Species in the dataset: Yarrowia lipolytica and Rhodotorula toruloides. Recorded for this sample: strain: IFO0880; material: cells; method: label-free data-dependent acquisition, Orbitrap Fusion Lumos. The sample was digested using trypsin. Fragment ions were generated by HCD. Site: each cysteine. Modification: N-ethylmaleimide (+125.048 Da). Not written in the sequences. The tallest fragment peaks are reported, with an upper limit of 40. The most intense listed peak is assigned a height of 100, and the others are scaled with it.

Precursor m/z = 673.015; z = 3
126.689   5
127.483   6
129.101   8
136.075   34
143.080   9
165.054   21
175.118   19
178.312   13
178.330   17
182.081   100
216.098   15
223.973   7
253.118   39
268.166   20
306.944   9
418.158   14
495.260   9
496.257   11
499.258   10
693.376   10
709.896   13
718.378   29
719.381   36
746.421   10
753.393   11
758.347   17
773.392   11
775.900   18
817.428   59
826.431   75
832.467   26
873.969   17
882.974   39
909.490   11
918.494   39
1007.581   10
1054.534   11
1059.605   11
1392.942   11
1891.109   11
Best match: GASSDPSRPAKPTIANTLAY
Estimated probability: 90%
Mods: none; Calculated monoisotopic mass: 2016.0276 Da; Matched intensity: 58%; Bonds covered: 8 of 19; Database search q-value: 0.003; Termini: one end was not made by the enzyme
What each peak is: 136.075 (imm. Y) | 182.081 (y1) | 216.098 (b3) | 253.118 (y2) | 418.158 (b5) | 758.347 (b8) | 775.900 (b16²⁺) | 817.428 (b17-H2O²⁺) | 826.431 (b17²⁺) | 873.969 (b18-H2O²⁺) | 882.974 (b18²⁺) | 909.490 (b19-H2O²⁺) | 918.494 (b19²⁺) | 1054.534 (b11)